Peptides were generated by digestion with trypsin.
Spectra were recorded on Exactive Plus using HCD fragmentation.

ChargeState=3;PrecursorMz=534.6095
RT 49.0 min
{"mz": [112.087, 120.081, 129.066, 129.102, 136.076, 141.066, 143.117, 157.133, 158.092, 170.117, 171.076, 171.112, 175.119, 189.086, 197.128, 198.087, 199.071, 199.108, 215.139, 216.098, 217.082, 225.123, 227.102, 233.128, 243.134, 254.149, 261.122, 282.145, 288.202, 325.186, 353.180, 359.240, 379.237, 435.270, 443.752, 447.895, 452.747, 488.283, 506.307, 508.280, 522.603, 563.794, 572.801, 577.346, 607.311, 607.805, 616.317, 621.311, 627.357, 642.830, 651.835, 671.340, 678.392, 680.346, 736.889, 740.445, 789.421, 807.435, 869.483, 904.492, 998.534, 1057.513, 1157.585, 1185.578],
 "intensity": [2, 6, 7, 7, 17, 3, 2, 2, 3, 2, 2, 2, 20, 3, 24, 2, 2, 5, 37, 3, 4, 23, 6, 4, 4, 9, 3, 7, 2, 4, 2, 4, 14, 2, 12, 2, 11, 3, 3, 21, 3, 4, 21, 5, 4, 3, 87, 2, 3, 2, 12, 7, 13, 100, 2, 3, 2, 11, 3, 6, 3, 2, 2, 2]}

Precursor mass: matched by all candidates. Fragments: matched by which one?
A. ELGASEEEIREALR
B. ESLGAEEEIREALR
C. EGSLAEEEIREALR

A, sequence ELGASEEEIREALR.

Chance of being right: 0.99
Identified fragments:
* 175.12 = y1
* 288.20 = y2
* 359.24 = y3
* 488.28 = y4
* 379.24 = y6^2+
* 508.28 = y8^2+
* 572.80 = y9^2+
* 616.32 = y10^2+
* 651.84 = y11^2+
* 680.35 = y12^2+
* 736.89 = y13^2+
* 243.13 = b2
* 158.09 = y1-NH3
* 627.36 = y5-NH3
* 740.45 = y6-NH3
* 869.48 = y7-NH3
* 998.53 = y8-NH3
* 563.79 = y9-H2O^2+
* 607.31 = y10-H2O^2+
* 607.81 = y10-NH3^2+
* 642.83 = y11-H2O^2+
* 671.34 = y12-H2O^2+
* 225.12 = b2-H2O
* 282.15 = b3-H2O
* 353.18 = b4-H2O
* 215.14 = a2
* 129.07 = int(GA)
* 143.12 = int(LG-CO)
* 171.11 = int(LG)
* 189.09 = int(SE-CO)
* 198.09 = int(GAS-H2O)
* 199.07 = int(SE-H2O)
* 216.10 = int(GAS)
* 217.08 = int(SE)
* 112.09 = imm R-NH3